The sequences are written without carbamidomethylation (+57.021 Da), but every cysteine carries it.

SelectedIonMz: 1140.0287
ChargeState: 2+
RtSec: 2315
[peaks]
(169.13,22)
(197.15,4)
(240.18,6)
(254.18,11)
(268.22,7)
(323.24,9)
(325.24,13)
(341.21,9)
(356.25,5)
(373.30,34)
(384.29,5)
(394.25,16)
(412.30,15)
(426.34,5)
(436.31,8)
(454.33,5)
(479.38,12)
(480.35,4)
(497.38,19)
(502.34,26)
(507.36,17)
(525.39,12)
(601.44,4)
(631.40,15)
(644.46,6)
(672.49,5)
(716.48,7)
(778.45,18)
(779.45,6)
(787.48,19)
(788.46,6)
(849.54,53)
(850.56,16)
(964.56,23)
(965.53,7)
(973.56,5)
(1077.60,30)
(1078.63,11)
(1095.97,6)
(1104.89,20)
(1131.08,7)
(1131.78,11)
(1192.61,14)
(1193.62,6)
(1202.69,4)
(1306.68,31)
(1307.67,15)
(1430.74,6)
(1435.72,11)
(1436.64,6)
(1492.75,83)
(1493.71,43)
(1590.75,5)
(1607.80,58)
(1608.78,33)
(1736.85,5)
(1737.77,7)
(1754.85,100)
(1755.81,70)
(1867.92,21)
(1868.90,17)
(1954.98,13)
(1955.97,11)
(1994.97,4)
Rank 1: APVGSIFDGENDLDAFEEPTR (prob. 99%)
Theoretical neutral mass: 2278.0390 Da
Precursor mass error: +1.7 ppm
Share of listed intensity explained: 91%
Bonds covered: 18 of 20
Precursor neutral mass: 2278.043 Da
Order not shown by the fragments: P19-R21
Explained peaks: 373.30 [y3]; 502.34 [y4]; 631.40 [y5]; 778.45 [y6]; 849.54 [y7]; 964.56 [y8]; 1077.60 [y9]; 1192.61 [y10]; 1306.68 [y11]; 1435.72 [y12]; 1492.75 [y13]; 1607.80 [y14]; 1754.85 [y15]; 1867.92 [y16]; 1954.98 [y17]; 1104.89 [y20^2]; 169.13 [b2]; 268.22 [b3]; 325.24 [b4]; 412.30 [b5]; 525.39 [b6]; 672.49 [b7]; 787.48 [b8]; 973.56 [b10]; 1202.69 [b12]; 1430.74 [b14]; 356.25 [y3-NH3]; 1590.75 [y14-NH3]; 1736.85 [y15-H2O]; 1737.77 [y15-NH3]; 1994.97 [y18-NH3]; 394.25 [b5-H2O]; 507.36 [b6-H2O]; 240.18 [a3]; 384.29 [a5]; 497.38 [a6]; 644.46 [a7]; 1131.08 [p-H2O^2]; 779.45 [y6 13C]; 788.46 [b8 13C]; 850.56 [y7 13C]; 965.53 [y8 13C]; 1078.63 [y9 13C]; 1193.62 [y10 13C]; 1307.67 [y11 13C]; 1436.64 [y12 13C]; 1493.71 [y13 13C]; 1608.78 [y14 13C]; 1755.81 [y15 13C]; 1868.90 [y16 13C]; 1955.97 [y17 13C]

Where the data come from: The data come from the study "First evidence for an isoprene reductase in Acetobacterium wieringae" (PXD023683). Conditions of this sample: organism: enrichment culture (Acetobacterium wieringae and Comamonas sp.); material: cells; medium: H2/bicarbonate minimal medium; treatment: isoprene; time: 10 days. Digestion enzyme: trypsin. Mass spectrometer Orbitrap Fusion Lumos, fragmentation HCD. Fragments were measured at unit resolution, so match them within 0.5 m/z.